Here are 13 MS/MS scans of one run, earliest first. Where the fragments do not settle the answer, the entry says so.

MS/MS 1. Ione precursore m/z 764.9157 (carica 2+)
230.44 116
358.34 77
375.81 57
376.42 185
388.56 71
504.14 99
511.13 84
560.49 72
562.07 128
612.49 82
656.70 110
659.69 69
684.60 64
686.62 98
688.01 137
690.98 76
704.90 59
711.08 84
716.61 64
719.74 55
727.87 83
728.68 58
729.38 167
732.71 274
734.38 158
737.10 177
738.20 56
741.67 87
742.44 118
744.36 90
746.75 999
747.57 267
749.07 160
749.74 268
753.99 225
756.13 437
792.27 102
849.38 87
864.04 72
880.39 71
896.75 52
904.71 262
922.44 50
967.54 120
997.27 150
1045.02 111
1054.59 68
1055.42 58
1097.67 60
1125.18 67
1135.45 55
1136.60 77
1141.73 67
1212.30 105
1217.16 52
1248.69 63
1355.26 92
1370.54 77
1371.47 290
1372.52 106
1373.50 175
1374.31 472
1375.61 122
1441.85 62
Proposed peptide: [TMT6plex]-SAGSSSSSSSVK[TMT6plex] - 80%
Fragment matches:
230.44 116 = unassigned
358.34 77 = y1-H2O
375.81 57 = unassigned
376.42 185 = y1
388.56 71 = unassigned
504.14 99 = a4
511.13 84 = unassigned
560.49 72 = unassigned
562.07 128 = unassigned
612.49 82 = unassigned
656.70 110 = unassigned
659.69 69 = unassigned
684.60 64 = unassigned
686.62 98 = unassigned
688.01 137 = unassigned
690.98 76 = unassigned
704.90 59 = unassigned
711.08 84 = unassigned
716.61 64 = unassigned
719.74 55 = unassigned
727.87 83 = unassigned
728.68 58 = unassigned
729.38 167 = unassigned
732.71 274 = unassigned
734.38 158 = unassigned
737.10 177 = unassigned
738.20 56 = unassigned
741.67 87 = unassigned
742.44 118 = unassigned
744.36 90 = unassigned
746.75 999 = unassigned
747.57 267 = unassigned
749.07 160 = unassigned
749.74 268 = unassigned
753.99 225 = unassigned
756.13 437 = precursor-H2O++
792.27 102 = unassigned
849.38 87 = unassigned
864.04 72 = unassigned
880.39 71 = b8
896.75 52 = unassigned
904.71 262 = unassigned
922.44 50 = unassigned
967.54 120 = b9
997.27 150 = y8
1045.02 111 = unassigned
1054.59 68 = b10
1055.42 58 = unassigned
1097.67 60 = unassigned
1125.18 67 = unassigned
1135.45 55 = b11-H2O
1136.60 77 = unassigned
1141.73 67 = unassigned
1212.30 105 = unassigned
1217.16 52 = unassigned
1248.69 63 = unassigned
1355.26 92 = unassigned
1370.54 77 = unassigned
1371.47 290 = unassigned
1372.52 106 = unassigned
1373.50 175 = unassigned
1374.31 472 = unassigned
1375.61 122 = unassigned
1441.85 62 = unassigned

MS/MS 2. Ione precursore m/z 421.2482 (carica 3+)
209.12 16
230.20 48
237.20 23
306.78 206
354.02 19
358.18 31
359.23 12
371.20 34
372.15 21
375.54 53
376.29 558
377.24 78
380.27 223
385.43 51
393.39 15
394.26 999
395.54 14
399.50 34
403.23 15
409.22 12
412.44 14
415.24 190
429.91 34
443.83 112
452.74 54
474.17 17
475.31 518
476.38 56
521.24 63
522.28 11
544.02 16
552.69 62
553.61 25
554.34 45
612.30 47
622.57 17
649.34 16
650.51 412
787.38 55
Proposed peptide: none found

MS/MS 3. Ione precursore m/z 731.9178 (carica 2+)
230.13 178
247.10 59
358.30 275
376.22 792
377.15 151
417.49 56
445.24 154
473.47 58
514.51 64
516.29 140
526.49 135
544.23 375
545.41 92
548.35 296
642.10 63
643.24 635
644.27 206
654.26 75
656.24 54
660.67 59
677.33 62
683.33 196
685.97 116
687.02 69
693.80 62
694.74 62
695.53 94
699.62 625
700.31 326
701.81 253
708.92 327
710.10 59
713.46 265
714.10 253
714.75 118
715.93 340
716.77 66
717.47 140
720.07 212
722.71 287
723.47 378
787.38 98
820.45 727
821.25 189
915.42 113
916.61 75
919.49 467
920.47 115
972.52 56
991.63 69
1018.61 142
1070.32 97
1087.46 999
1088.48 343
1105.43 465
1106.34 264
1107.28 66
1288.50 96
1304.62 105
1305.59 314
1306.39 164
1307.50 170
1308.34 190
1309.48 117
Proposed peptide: [TMT6plex]-QSVVSGQGDK[TMT6plex] - 98%
Matched intensity: 56%
Fragment matches:
230.13 178 = unassigned
247.10 59 = unassigned
358.30 275 = b1 or y1-H2O
376.22 792 = y1
377.15 151 = y1 13C
417.49 56 = unassigned
445.24 154 = b2
473.47 58 = unassigned
514.51 64 = unassigned
516.29 140 = a3
526.49 135 = unassigned
544.23 375 = b3
545.41 92 = b3 13C
548.35 296 = y3
642.10 63 = unassigned
643.24 635 = b4
644.27 206 = b4 13C
654.26 75 = unassigned
656.24 54 = unassigned
660.67 59 = unassigned
677.33 62 = unassigned
683.33 196 = unassigned
685.97 116 = unassigned
687.02 69 = unassigned
693.80 62 = unassigned
694.74 62 = unassigned
695.53 94 = unassigned
699.62 625 = unassigned
700.31 326 = unassigned
701.81 253 = unassigned
708.92 327 = unassigned
710.10 59 = unassigned
713.46 265 = b5-NH3
714.10 253 = unassigned
714.75 118 = unassigned
715.93 340 = unassigned
716.77 66 = unassigned
717.47 140 = unassigned
720.07 212 = unassigned
722.71 287 = precursor-H2O++
723.47 378 = unassigned
787.38 98 = b6
820.45 727 = y6
821.25 189 = y6 13C
915.42 113 = b7
916.61 75 = b7 13C
919.49 467 = y7
920.47 115 = y7 13C
972.52 56 = b8
991.63 69 = unassigned
1018.61 142 = y8
1070.32 97 = unassigned
1087.46 999 = b9
1088.48 343 = b9 13C
1105.43 465 = y9
1106.34 264 = y9 13C
1107.28 66 = unassigned
1288.50 96 = unassigned
1304.62 105 = unassigned
1305.59 314 = unassigned
1306.39 164 = unassigned
1307.50 170 = unassigned
1308.34 190 = unassigned
1309.48 117 = unassigned

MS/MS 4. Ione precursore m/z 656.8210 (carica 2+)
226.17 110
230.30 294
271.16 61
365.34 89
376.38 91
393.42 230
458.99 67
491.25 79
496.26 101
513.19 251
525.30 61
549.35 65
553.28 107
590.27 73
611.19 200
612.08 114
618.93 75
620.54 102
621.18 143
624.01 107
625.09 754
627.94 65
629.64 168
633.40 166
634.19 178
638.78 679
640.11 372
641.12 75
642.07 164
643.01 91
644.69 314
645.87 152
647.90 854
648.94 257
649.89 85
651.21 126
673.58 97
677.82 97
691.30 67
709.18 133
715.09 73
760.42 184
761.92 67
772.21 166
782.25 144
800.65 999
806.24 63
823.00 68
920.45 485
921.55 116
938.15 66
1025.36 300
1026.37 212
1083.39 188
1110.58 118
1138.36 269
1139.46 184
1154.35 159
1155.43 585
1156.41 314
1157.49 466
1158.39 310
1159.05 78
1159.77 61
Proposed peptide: [TMT6plex]-YC[Carbamidomethyl]SC[Carbamidomethyl]PQLR - 90%
Matched intensity: 32%
Fragment matches:
226.17 110 = unassigned
230.30 294 = unassigned
271.16 61 = y2-NH3
365.34 89 = a1
376.38 91 = unassigned
393.42 230 = b1
458.99 67 = unassigned
491.25 79 = unassigned
496.26 101 = y4-NH3
513.19 251 = y4
525.30 61 = a2
549.35 65 = unassigned
553.28 107 = b2
590.27 73 = unassigned
611.19 200 = unassigned
612.08 114 = unassigned
618.93 75 = unassigned
620.54 102 = unassigned
621.18 143 = unassigned
624.01 107 = unassigned
625.09 754 = unassigned
627.94 65 = unassigned
629.64 168 = unassigned
633.40 166 = unassigned
634.19 178 = unassigned
638.78 679 = unassigned
640.11 372 = b3
641.12 75 = b3 13C
642.07 164 = unassigned
643.01 91 = unassigned
644.69 314 = unassigned
645.87 152 = unassigned
647.90 854 = precursor-H2O++
648.94 257 = unassigned
649.89 85 = unassigned
651.21 126 = unassigned
673.58 97 = unassigned
677.82 97 = unassigned
691.30 67 = unassigned
709.18 133 = unassigned
715.09 73 = unassigned
760.42 184 = y6
761.92 67 = unassigned
772.21 166 = unassigned
782.25 144 = b4-H2O
800.65 999 = unassigned
806.24 63 = unassigned
823.00 68 = unassigned
920.45 485 = y7
921.55 116 = y7 13C
938.15 66 = unassigned
1025.36 300 = b6
1026.37 212 = b6 13C
1083.39 188 = unassigned
1110.58 118 = unassigned
1138.36 269 = b7
1139.46 184 = b7 13C
1154.35 159 = unassigned
1155.43 585 = unassigned
1156.41 314 = unassigned
1157.49 466 = unassigned
1158.39 310 = unassigned
1159.05 78 = unassigned
1159.77 61 = unassigned

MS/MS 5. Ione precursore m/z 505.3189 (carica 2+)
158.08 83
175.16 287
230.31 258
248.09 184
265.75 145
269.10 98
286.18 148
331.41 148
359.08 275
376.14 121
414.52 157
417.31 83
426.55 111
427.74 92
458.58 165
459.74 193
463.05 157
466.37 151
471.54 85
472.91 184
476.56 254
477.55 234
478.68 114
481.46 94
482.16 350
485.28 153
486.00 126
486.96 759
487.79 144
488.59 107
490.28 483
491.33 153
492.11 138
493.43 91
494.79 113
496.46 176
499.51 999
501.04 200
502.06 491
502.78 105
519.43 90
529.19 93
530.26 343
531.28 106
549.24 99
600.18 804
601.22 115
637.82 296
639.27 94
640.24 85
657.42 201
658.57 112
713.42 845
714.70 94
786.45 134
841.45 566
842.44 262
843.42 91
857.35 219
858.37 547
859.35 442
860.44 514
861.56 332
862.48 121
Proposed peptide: unknown

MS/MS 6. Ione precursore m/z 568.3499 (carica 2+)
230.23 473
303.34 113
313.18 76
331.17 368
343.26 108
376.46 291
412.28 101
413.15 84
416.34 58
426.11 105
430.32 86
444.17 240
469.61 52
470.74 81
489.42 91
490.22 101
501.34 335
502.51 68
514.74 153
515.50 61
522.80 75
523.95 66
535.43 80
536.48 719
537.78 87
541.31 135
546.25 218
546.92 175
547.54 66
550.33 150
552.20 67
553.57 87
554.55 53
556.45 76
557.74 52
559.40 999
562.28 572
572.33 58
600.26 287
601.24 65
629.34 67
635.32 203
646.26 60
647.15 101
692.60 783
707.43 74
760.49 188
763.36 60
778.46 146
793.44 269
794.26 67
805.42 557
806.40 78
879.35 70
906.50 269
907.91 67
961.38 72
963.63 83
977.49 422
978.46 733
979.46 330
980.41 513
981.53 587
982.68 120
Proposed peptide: unknown

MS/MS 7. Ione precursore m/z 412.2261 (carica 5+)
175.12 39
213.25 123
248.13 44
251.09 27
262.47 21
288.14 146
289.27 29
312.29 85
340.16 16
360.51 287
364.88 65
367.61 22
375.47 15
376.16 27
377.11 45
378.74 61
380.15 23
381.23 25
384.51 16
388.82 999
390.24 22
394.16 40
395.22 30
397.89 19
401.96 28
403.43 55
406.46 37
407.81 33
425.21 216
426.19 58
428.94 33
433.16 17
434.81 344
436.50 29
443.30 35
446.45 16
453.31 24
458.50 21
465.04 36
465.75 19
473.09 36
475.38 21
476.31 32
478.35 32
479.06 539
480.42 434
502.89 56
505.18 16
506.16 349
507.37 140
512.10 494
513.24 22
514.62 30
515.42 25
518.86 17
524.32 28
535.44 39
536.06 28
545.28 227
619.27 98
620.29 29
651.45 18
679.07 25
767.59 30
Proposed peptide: unknown

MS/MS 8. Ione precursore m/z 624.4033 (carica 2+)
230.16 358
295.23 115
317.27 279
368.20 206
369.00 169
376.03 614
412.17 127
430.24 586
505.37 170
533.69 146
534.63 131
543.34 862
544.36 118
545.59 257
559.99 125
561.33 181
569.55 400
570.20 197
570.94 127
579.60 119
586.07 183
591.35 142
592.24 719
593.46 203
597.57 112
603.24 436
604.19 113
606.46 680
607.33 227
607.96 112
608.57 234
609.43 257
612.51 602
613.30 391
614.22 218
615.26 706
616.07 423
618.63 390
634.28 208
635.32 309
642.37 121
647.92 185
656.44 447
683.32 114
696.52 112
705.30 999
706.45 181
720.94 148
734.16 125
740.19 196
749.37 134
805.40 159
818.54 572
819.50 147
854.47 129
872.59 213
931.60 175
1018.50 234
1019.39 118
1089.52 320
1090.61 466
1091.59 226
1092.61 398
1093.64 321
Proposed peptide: [TMT6plex]-SLILSEK[TMT6plex] - 95%
Matched intensity: 39%
Fragment matches:
230.16 358 = unassigned
295.23 115 = unassigned
317.27 279 = b1
368.20 206 = unassigned
369.00 169 = unassigned
376.03 614 = y1
412.17 127 = b2-H2O
430.24 586 = b2
505.37 170 = y2
533.69 146 = unassigned
534.63 131 = unassigned
543.34 862 = b3
544.36 118 = b3 13C
545.59 257 = unassigned
559.99 125 = unassigned
561.33 181 = unassigned
569.55 400 = unassigned
570.20 197 = unassigned
570.94 127 = unassigned
579.60 119 = unassigned
586.07 183 = unassigned
591.35 142 = unassigned
592.24 719 = y3
593.46 203 = unassigned
597.57 112 = unassigned
603.24 436 = unassigned
604.19 113 = unassigned
606.46 680 = unassigned
607.33 227 = unassigned
607.96 112 = unassigned
608.57 234 = unassigned
609.43 257 = unassigned
612.51 602 = unassigned
613.30 391 = unassigned
614.22 218 = unassigned
615.26 706 = precursor-H2O++
616.07 423 = unassigned
618.63 390 = unassigned
634.28 208 = unassigned
635.32 309 = unassigned
642.37 121 = unassigned
647.92 185 = unassigned
656.44 447 = b4
683.32 114 = unassigned
696.52 112 = unassigned
705.30 999 = y4
706.45 181 = y4 13C
720.94 148 = unassigned
734.16 125 = unassigned
740.19 196 = unassigned
749.37 134 = unassigned
805.40 159 = unassigned
818.54 572 = y5
819.50 147 = y5 13C
854.47 129 = b6-H2O
872.59 213 = b6
931.60 175 = y6
1018.50 234 = unassigned
1019.39 118 = unassigned
1089.52 320 = unassigned
1090.61 466 = unassigned
1091.59 226 = unassigned
1092.61 398 = unassigned
1093.64 321 = unassigned

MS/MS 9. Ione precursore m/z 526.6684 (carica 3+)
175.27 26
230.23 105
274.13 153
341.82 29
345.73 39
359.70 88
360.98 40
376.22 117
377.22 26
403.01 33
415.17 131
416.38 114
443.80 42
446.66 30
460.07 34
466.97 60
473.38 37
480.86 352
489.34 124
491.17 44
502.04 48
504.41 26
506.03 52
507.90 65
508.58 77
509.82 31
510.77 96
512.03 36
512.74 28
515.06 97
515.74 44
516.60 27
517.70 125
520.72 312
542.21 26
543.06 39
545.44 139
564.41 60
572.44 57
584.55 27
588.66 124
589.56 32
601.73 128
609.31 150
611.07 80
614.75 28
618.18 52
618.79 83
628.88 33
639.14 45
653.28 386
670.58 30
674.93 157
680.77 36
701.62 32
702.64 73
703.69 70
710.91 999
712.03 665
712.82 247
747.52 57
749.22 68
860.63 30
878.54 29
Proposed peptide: [TMT6plex]-MK[TMT6plex]LEEIK[TMT6plex] - 85%
Matched intensity: 23%
Fragment matches:
175.27 26 = unassigned
230.23 105 = unassigned
274.13 153 = unassigned
341.82 29 = unassigned
345.73 39 = unassigned
359.70 88 = b2++
360.98 40 = unassigned
376.22 117 = y1
377.22 26 = y1 13C
403.01 33 = unassigned
415.17 131 = unassigned
416.38 114 = unassigned
443.80 42 = unassigned
446.66 30 = unassigned
460.07 34 = unassigned
466.97 60 = unassigned
473.38 37 = unassigned
480.86 352 = b4++
489.34 124 = y2
491.17 44 = unassigned
502.04 48 = unassigned
504.41 26 = unassigned
506.03 52 = unassigned
507.90 65 = unassigned
508.58 77 = unassigned
509.82 31 = unassigned
510.77 96 = unassigned
512.03 36 = unassigned
512.74 28 = unassigned
515.06 97 = unassigned
515.74 44 = unassigned
516.60 27 = unassigned
517.70 125 = unassigned
520.72 312 = precursor-H2O+++
542.21 26 = unassigned
543.06 39 = unassigned
545.44 139 = b5++
564.41 60 = unassigned
572.44 57 = unassigned
584.55 27 = unassigned
588.66 124 = unassigned
589.56 32 = unassigned
601.73 128 = b6++
609.31 150 = y6++
611.07 80 = unassigned
614.75 28 = unassigned
618.18 52 = unassigned
618.79 83 = unassigned
628.88 33 = unassigned
639.14 45 = unassigned
653.28 386 = unassigned
670.58 30 = unassigned
674.93 157 = unassigned
680.77 36 = unassigned
701.62 32 = unassigned
702.64 73 = unassigned
703.69 70 = unassigned
710.91 999 = unassigned
712.03 665 = unassigned
712.82 247 = unassigned
747.52 57 = y4
749.22 68 = unassigned
860.63 30 = y5
878.54 29 = unassigned

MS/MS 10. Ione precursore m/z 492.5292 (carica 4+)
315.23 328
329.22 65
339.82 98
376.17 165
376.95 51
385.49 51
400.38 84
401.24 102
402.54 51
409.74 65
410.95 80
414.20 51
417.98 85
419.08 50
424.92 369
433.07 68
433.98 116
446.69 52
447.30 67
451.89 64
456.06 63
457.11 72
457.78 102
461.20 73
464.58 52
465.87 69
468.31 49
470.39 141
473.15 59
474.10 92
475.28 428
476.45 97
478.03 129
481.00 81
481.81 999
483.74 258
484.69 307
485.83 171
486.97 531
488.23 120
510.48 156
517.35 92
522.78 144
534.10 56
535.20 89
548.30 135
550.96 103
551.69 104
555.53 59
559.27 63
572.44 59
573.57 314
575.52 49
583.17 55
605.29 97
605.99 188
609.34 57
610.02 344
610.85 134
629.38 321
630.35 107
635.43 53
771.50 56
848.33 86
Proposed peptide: no peptide assigned

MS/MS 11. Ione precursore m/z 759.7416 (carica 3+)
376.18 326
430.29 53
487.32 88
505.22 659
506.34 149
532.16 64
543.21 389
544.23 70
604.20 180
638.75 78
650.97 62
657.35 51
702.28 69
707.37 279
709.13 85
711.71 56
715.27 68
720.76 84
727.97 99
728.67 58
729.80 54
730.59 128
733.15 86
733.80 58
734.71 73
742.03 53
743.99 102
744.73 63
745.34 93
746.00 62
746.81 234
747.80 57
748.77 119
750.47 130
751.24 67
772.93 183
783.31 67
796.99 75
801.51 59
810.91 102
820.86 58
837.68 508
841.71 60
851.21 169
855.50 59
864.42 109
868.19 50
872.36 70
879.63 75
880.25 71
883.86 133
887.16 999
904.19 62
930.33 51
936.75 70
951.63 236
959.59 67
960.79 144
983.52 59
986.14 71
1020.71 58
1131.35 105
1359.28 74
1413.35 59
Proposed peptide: [TMT6plex]-SLLPNSSQDELMEVEK[TMT6plex] - 95%
Matched intensity: 54%
Fragment matches:
376.18 326 = y1
430.29 53 = b2
487.32 88 = y2-H2O
505.22 659 = y2
506.34 149 = y2 13C
532.16 64 = unassigned
543.21 389 = b3
544.23 70 = b3 13C
604.20 180 = y3
638.75 78 = unassigned
650.97 62 = b10++
657.35 51 = unassigned
702.28 69 = unassigned
707.37 279 = b11++
709.13 85 = unassigned
711.71 56 = unassigned
715.27 68 = y4-H2O
720.76 84 = unassigned
727.97 99 = unassigned
728.67 58 = unassigned
729.80 54 = unassigned
730.59 128 = unassigned
733.15 86 = y4
733.80 58 = unassigned
734.71 73 = unassigned
742.03 53 = unassigned
743.99 102 = unassigned
744.73 63 = unassigned
745.34 93 = unassigned
746.00 62 = unassigned
746.81 234 = unassigned
747.80 57 = unassigned
748.77 119 = unassigned
750.47 130 = unassigned
751.24 67 = unassigned
772.93 183 = b12++
783.31 67 = unassigned
796.99 75 = unassigned
801.51 59 = unassigned
810.91 102 = unassigned
820.86 58 = unassigned
837.68 508 = b13++
841.71 60 = unassigned
851.21 169 = unassigned
855.50 59 = unassigned
864.42 109 = y5
868.19 50 = unassigned
872.36 70 = unassigned
879.63 75 = unassigned
880.25 71 = unassigned
883.86 133 = unassigned
887.16 999 = b14++
904.19 62 = unassigned
930.33 51 = unassigned
936.75 70 = unassigned
951.63 236 = b15++
959.59 67 = unassigned
960.79 144 = unassigned
983.52 59 = unassigned
986.14 71 = unassigned
1020.71 58 = unassigned
1131.35 105 = unassigned
1359.28 74 = unassigned
1413.35 59 = unassigned

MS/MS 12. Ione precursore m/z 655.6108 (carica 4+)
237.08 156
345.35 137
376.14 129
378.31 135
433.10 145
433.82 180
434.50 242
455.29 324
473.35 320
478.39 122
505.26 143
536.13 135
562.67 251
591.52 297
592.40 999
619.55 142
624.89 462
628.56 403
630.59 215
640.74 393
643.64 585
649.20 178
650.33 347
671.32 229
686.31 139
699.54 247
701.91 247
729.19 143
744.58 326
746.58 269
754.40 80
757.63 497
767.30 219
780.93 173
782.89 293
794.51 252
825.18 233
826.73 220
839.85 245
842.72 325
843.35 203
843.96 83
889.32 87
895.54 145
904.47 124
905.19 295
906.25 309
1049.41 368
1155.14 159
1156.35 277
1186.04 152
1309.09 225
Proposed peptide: unknown

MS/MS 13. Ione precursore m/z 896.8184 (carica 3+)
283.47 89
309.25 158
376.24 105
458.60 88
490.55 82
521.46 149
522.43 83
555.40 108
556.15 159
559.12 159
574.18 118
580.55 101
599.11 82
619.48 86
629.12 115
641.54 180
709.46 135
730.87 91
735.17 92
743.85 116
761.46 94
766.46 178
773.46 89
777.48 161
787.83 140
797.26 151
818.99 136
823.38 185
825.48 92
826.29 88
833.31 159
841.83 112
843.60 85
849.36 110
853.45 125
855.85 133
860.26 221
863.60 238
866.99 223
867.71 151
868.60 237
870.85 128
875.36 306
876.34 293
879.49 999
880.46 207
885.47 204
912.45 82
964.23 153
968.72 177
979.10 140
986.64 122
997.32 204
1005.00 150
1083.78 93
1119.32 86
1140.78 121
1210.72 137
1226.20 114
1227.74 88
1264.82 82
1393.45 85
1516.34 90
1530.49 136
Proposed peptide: no reliable match

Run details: Organisms in this study: Homo sapiens and Mus musculus. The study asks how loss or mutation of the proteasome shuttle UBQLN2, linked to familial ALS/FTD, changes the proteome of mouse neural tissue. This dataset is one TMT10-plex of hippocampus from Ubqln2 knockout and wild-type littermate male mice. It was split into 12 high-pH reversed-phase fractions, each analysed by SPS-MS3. Sample details: material: hippocampus; tmt channels: Ubqln2 knockout and wild type littermates mixed; method: TMT10-plex SPS-MS3, Orbitrap Fusion; fraction: 3. The digest was prepared with trypsin. Precursors were fragmented using CID. Low-resolution MS/MS; allow 0.5 m/z on fragment masses.